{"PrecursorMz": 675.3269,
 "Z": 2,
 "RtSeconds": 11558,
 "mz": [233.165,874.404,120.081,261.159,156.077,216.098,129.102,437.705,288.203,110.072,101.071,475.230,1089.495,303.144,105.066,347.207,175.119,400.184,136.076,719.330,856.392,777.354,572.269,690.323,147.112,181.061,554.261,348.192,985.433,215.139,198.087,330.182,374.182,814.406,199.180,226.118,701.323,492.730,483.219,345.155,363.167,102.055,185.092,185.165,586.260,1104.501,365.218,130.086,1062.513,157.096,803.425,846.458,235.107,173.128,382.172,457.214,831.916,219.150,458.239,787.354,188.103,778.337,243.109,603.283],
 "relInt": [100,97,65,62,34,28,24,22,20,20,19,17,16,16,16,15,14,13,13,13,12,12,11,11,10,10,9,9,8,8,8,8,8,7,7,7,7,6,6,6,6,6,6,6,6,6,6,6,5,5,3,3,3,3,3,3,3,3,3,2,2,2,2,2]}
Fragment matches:
156.077	y1
303.144	y2
374.182	y3
475.230	y4
603.283	y5
690.323	y6
777.354	y7
874.404	y8
437.705	y8++
1089.495	y10
261.159	b2
348.192	b3
457.214	y4-H2O
586.260	y5-NH3
856.392	y8-H2O
985.433	y9-NH3
492.730	y9-H2O++
330.182	b3-H2O
458.239	b4-H2O
233.165	a2
157.096	internal-PS-CO
185.092	internal-PS
188.103	internal-SQ-CO
198.087	internal-SQ-H2O
216.098	internal-SQ
226.118	internal-QP
235.107	internal-FS
345.155	internal-FSQ-H2O
363.167	internal-FSQ
400.184	internal-SQPS
572.269	internal-PSSQTA
101.071	immonium Q
110.072	immonium H
120.081	immonium F
ID: LFSQPSSQTAFH (99%)
Chemical formula: C61H88N16O19
Precursor error: -1.4 ppm
Matched intensity: 73%
Observed mass: 1348.639 Da
Order not shown by the fragments: L1-F2

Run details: The sample was prepared from Homo sapiens. Sample conditions: material: ejaculated spermatozoa. The technique used to fragment the peptides was HCD.